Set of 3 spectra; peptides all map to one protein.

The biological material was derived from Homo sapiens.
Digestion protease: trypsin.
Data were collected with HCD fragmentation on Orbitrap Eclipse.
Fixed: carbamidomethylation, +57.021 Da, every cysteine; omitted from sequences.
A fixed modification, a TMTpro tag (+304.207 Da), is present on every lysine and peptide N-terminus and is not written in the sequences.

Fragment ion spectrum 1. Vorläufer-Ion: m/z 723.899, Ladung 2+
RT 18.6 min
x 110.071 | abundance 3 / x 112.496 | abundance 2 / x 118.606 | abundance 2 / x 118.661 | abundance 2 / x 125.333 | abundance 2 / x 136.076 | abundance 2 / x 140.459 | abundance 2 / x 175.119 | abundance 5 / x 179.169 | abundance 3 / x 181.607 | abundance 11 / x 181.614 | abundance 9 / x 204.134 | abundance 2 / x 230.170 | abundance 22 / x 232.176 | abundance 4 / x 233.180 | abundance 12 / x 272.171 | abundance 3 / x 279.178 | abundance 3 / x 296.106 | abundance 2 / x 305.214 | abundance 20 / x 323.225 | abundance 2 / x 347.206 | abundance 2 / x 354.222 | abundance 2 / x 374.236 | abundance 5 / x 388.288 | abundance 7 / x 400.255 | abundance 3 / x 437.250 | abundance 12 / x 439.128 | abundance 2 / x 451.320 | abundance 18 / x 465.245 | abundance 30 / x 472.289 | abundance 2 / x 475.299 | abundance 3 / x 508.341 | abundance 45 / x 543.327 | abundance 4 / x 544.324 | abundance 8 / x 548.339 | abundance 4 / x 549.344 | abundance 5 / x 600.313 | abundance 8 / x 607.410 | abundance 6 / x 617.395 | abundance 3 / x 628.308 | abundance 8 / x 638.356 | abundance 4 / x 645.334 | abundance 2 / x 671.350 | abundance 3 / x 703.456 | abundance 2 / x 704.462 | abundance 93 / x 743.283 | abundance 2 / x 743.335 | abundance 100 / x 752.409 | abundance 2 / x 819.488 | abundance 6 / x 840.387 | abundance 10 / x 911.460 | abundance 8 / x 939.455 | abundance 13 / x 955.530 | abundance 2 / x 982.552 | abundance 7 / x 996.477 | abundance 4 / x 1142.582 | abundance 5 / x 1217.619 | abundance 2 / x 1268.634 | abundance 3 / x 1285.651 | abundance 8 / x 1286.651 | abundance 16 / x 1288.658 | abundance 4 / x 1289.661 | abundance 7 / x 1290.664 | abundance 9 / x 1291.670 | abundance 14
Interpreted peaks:
imm. Y	136.08
tag ion	305.21
a1	437.25
y1	451.32
b1	465.25
y2	508.34
a2	600.31
y3	607.41
b2	628.31
y4	704.46
b3	743.34
y5	819.49
b4	840.39
a5	911.46
b5	939.46
y6	982.55
b6	996.48
Leading candidate: CYDPVGK
Confidence: high

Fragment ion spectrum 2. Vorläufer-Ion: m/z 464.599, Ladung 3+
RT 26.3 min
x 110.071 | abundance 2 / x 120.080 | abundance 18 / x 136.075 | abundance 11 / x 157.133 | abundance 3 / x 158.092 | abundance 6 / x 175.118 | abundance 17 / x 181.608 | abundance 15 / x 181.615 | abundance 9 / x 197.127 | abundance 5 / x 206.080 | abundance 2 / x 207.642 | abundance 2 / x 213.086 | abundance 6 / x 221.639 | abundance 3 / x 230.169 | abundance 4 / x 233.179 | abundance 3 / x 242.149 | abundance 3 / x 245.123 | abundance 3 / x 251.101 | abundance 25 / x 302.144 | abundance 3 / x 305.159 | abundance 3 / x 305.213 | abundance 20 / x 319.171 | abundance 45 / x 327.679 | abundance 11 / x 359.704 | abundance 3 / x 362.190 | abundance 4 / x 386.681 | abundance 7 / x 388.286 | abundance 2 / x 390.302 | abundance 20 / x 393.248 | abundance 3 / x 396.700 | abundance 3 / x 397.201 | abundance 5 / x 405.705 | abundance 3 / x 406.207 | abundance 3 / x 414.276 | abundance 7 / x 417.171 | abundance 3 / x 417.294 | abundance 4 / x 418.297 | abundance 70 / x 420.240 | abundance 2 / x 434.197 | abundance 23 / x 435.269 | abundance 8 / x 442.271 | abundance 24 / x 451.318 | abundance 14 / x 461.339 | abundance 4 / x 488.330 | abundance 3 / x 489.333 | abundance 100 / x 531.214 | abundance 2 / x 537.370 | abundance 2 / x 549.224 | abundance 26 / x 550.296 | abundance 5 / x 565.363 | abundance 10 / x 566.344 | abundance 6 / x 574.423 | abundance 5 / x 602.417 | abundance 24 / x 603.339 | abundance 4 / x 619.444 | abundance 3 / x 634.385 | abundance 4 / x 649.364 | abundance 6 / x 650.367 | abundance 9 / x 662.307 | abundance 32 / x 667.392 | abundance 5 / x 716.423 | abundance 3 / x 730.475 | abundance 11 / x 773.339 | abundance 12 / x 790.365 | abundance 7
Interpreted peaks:
y1-NH3	158.09
y1	175.12
int(LQ)	242.15
y2-NH3	245.12
y3-NH3	302.14
tag ion	305.21
y3	319.17
y7-H2O++	386.68
a1	390.30
y4-NH3	417.17
b1	418.30
y4	434.20
a2	461.34
b2	489.33
y5-H2O	531.21
y5	549.22
a3	574.42
b3	602.42
y6	662.31
b4	730.48
y7-NH3	773.34
y7	790.37
Leading candidate: IALQLDDGSR
Confidence: high

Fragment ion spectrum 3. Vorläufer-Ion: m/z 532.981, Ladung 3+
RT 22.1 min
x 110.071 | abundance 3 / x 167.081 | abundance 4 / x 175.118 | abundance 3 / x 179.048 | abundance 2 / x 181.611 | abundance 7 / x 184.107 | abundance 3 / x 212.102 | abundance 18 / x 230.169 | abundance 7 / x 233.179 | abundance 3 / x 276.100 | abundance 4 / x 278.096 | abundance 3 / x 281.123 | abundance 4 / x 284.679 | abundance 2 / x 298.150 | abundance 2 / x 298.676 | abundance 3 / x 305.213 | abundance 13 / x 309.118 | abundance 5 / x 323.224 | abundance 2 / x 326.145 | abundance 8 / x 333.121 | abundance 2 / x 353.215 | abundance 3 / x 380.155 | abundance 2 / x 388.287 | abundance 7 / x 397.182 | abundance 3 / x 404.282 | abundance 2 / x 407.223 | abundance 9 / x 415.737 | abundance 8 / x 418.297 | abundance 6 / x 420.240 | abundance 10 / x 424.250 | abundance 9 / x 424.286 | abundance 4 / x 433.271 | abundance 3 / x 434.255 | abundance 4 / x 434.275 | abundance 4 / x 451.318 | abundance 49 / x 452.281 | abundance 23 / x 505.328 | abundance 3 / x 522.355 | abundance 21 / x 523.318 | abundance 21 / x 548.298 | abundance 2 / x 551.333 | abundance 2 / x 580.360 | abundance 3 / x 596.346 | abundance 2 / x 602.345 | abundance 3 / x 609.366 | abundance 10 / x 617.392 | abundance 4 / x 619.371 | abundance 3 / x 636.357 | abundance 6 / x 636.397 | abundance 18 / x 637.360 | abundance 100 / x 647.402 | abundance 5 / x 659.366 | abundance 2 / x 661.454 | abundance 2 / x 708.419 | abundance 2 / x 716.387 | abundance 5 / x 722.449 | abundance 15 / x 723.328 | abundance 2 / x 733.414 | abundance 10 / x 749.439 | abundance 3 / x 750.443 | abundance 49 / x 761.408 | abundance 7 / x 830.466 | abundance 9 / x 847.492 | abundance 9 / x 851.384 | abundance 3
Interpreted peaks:
int(PN-CO)	184.11
int(PN)	212.10
tag ion	305.21
int(PNN)	326.15
int(PNNA)	397.18
y5-NH3++	415.74
y5++	424.25
a1	424.29
y1	451.32
b1	452.28
y2-NH3	505.33
y2	522.36
b2	523.32
a3	609.37
y3-NH3	619.37
y3	636.40
b3	637.36
a4	722.45
b4-NH3	733.41
b4	750.44
b5-NH3	830.47
b5	847.49
Leading candidate: FANLPNNAK
Confidence: high

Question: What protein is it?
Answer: Tether containing UBX domain for GLUT4 (ASPSCR1, Q9BZE9).

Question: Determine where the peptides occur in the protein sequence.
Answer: FANLPNNAK (67-75), IALQLDDGSR (94-103), CYDPVGK (174-180).

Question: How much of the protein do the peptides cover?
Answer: Sequence coverage is 5% (26 of 553 residues).